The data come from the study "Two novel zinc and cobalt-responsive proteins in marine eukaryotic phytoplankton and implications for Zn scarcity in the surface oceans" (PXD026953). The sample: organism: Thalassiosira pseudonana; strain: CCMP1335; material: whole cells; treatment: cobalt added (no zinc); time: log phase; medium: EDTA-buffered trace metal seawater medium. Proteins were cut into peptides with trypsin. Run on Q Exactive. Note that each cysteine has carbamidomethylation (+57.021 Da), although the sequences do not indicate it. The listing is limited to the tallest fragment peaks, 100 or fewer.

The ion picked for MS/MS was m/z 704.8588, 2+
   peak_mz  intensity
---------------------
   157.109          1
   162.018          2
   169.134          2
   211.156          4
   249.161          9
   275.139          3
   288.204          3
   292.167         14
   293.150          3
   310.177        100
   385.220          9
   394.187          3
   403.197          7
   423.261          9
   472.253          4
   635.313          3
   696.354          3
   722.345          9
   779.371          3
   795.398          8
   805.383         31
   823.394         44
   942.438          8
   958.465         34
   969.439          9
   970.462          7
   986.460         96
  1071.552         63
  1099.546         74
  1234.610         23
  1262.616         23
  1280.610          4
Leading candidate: RVESYSTYIYK, 99%
Molecular formula: C65H97N15O20
Precursor mass error: -0.3 ppm
Measured neutral mass: 1407.703 Da
Residues the ladder does not order: R1-E3
Assigned peaks: {"292.167": "y2-H2O", "293.150": "y2-NH3", "310.177": "y2", "385.220": "b3", "403.197": "b7-H2O++", "423.261": "y3", "472.253": "b4", "635.313": "b5", "696.354": "precursor-NH3++", "722.345": "b6", "795.398": "a7", "805.383": "b7-H2O", "823.394": "b7", "958.465": "a8", "969.439": "b8-NH3", "986.460": "b8", "1071.552": "a9", "1099.546": "b9", "1234.610": "y10-H2O", "1262.616": "b10"}